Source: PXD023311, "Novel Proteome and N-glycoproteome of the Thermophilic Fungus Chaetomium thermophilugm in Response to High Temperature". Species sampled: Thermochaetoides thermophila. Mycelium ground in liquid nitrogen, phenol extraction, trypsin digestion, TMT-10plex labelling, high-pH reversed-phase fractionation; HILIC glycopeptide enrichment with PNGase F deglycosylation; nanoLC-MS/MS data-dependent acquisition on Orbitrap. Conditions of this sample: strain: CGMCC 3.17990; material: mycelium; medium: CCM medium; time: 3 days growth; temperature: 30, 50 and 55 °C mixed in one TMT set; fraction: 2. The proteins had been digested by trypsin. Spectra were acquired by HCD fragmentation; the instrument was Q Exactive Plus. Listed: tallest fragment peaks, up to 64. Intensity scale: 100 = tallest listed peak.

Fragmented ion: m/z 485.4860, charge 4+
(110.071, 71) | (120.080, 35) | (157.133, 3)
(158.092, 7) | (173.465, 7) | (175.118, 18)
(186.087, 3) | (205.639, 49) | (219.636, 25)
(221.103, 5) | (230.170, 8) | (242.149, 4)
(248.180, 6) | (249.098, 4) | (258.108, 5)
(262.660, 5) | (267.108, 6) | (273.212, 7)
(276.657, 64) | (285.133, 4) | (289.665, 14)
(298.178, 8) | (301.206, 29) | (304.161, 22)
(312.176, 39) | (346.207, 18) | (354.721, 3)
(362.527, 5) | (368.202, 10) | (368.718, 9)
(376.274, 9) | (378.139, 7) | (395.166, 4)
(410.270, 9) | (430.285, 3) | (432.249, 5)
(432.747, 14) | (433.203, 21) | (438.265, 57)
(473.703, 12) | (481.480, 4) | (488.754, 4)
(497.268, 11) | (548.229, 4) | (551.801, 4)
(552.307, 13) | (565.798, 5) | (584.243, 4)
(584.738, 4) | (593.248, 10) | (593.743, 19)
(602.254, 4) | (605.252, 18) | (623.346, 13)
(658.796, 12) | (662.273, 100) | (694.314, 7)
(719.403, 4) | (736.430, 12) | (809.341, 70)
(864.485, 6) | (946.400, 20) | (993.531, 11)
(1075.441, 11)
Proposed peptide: [TMT6plex]-AHNALQEHFGGDEER (99%)
Calculated mass: 1937.9183 Da; Mass error: -1.7 ppm; Explained intensity: 83%; From protein: DUF3824 domain-containing protein (CTHT_0063720, G0SEH0); Species: Chaetomium thermophilum; Order not shown by the fragments: none
Annotation:
* 110.071 = H immonium
* 120.080 = F immonium
* 158.092 = y1-NH3
* 175.118 = y1
* 186.087 = int NA
* 219.636 = b2²⁺
* 230.170 = cleaved tag
* 242.149 = int LQ
* 249.098 = int EH-H2O
* 258.108 = int QE
* 267.108 = int EH
* 273.212 = a1
* 276.657 = b3²⁺
* 285.133 = int HF
* 301.206 = b1
* 304.161 = y2
* 312.176 = b4²⁺
* 368.718 = b5²⁺
* 395.166 = int QEH
* 410.270 = a2
* 432.747 = b6²⁺
* 433.203 = y3
* 438.265 = b2
* 473.703 = y8²⁺
* 488.754 = b7-NH3²⁺
* 497.268 = b7²⁺
* 548.229 = y4
* 552.307 = b3
* 565.798 = b8²⁺
* 593.248 = y10-H2O²⁺
* 593.743 = y10-NH3²⁺
* 602.254 = y10²⁺
* 605.252 = y5
* 623.346 = b4
* 658.796 = y11²⁺
* 662.273 = y6
* 694.314 = y12²⁺
* 719.403 = b5-NH3
* 736.430 = b5
* 809.341 = y7
* 864.485 = b6
* 946.400 = y8
* 993.531 = b7
* 1075.441 = y9